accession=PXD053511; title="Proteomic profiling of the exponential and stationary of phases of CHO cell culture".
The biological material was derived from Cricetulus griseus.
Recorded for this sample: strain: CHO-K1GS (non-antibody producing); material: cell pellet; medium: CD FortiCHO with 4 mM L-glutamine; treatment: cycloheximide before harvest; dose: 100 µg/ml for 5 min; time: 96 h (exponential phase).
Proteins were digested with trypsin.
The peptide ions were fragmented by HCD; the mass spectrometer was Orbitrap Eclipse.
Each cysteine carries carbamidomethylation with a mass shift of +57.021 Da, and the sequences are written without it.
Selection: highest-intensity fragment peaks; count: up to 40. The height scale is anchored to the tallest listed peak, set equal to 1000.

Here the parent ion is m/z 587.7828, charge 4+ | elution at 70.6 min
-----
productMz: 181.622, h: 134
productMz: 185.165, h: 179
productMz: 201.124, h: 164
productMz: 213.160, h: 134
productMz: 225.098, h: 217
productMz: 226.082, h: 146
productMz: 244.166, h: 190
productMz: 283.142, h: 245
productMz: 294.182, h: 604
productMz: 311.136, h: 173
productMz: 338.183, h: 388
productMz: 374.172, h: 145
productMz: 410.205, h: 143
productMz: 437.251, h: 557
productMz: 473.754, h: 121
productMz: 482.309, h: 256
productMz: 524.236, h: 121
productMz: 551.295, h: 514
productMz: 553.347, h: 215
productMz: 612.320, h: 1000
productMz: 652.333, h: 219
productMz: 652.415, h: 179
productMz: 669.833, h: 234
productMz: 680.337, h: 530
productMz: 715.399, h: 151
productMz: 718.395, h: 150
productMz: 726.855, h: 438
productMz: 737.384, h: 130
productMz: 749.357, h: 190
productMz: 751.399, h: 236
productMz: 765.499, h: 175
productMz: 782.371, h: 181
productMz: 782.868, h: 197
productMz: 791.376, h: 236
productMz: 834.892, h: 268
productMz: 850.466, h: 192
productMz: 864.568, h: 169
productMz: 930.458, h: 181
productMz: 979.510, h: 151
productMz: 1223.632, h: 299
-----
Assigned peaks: 294.182 y2 +FK, 524.236 y4 +DD, 652.333 y5 +K, 751.399 y6 +V, 850.466 y7 +V, 979.510 y8 +E, 1223.632 y10 +PF, 612.320 y10++, 669.833 y11++ +D, 726.855 y12++ +N, 791.376 y13++ +E, 834.892 y14++ +S, 225.098 b2 +HS, 338.183 b3 +L, 437.251 b4 +V, 551.295 b5 +N, 680.337 b6 +E, 782.371 y13-H2O++, 782.868 y13-NH3++, 749.357 b7-H2O, 185.165 int LV-CO, 201.124 int SL, 213.160 int LV, 374.172 int PFE
Sequences that fit:
1. HSLVNESENDPFEVVKDDFK, 0.99
Elemental formula: C103H154N26O37 | Calculated monoisotopic mass: 2347.0968 Da